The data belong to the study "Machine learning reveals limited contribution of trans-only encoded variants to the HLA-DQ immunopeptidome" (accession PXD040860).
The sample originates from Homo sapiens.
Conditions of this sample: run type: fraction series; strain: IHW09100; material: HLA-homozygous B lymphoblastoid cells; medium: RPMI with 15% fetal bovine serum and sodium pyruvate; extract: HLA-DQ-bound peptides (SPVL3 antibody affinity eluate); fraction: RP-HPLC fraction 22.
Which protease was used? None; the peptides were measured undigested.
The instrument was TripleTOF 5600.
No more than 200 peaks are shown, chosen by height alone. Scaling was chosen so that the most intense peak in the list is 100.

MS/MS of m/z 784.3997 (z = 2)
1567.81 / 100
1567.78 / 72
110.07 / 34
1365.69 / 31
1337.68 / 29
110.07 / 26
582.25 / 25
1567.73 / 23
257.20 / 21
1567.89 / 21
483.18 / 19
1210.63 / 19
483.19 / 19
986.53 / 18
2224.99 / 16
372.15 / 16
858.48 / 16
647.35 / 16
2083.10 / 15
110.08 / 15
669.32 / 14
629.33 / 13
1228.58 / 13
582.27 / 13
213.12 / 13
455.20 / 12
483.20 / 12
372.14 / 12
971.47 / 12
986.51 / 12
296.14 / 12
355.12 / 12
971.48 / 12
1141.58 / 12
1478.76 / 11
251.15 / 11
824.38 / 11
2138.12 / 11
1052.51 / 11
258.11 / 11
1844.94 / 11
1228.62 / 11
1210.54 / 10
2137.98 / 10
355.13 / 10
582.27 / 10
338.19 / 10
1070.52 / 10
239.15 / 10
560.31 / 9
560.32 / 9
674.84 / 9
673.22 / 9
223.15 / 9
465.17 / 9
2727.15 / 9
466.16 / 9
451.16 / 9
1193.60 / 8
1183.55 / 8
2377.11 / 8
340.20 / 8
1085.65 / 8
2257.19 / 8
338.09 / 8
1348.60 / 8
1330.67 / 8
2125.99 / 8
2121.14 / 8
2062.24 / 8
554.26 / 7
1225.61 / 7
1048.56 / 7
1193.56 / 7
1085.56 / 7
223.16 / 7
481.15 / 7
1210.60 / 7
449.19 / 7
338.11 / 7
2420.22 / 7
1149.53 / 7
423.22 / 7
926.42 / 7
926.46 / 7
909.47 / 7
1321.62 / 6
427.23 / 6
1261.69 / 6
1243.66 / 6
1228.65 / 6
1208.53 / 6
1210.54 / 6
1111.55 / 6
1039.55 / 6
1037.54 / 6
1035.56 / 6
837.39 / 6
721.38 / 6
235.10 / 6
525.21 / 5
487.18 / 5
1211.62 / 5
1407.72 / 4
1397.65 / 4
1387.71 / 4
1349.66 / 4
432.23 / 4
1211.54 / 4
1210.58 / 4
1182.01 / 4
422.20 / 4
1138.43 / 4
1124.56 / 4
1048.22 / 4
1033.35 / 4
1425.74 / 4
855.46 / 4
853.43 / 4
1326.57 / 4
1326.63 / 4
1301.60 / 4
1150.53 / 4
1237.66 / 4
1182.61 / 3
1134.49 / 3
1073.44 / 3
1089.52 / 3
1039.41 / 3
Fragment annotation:
| m/z | ion |
|---|---|
| 340.20 | y3 |
| 427.23 | y4 |
| 858.48 | y8 |
| 986.53 | y9 |
| 1085.65 | y10 |
| 355.12 | b3 |
| 483.19 | b4 |
| 582.25 | b5 |
| 824.38 | b7 |
| 971.47 | b8 |
| 1070.52 | b9 |
| 1141.58 | b10 |
| 1228.58 | b11 |
| 1365.69 | b12 |
| 1478.76 | b13 |
| 338.09 | b3-17 |
| 465.17 | b4-18 |
| 466.16 | b4-17 |
| 1052.51 | b9-18 |
| 1124.56 | b10-17 |
| 1210.60 | b11-18 |
| 1348.60 | b12-17 |
| 674.84 | b12-17(2+) |
| 455.20 | a4 |
| 554.26 | a5 |
| 1337.68 | a12 |
| 1567.81 | precursor |
| 296.14 | internal ASH |
| 338.19 | internal SHI |
| 372.15 | internal NEQ |
| 432.23 | internal NFVA |
| 110.07 | imm(H) |
| 1211.62 | b11-18 iso1 |
Shortlist: {"[Gln->pyro-Glu]-QNEQVKNFVASHIA": 0.99}
Mass error: +3.7 ppm | Bonds covered: 11 of 13 | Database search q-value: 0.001 | Protein: Apolipoprotein B-100 (APOB, P04114) | Taxon: Homo sapiens | Observed mass: 1566.785 Da